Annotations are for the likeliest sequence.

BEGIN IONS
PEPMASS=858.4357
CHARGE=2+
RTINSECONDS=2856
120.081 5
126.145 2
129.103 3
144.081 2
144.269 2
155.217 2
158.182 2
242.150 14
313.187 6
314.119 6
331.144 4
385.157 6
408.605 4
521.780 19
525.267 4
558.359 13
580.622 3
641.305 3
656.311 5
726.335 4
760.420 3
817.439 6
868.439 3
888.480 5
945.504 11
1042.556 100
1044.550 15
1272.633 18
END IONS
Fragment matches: 558.359 (y5), 760.420 (y7 +SD), 817.439 (y8 +G), 888.480 (y9 +A), 945.504 (y10 +G), 1042.556 (y11 +P), 521.780 (y11^2), 1272.633 (y13 +TE), 242.150 (b3 +GAI), 313.187 (b4 +A), 129.103 (y1-H2O), 656.311 (b7-H2O)
Candidates, best first:
  GAIAMTEPGAGSDLQGIK, 0.99
Modifications: none; Molecular formula: C72H122N20O26S; Theoretical neutral mass: 1714.8560 Da; Intensity explained: 75%; Residues the ladder does not order: G1-I3, T6-E7, S12-D13, L14-K18

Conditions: Origin (species): Homo sapiens. Precursor fragmentation: HCD.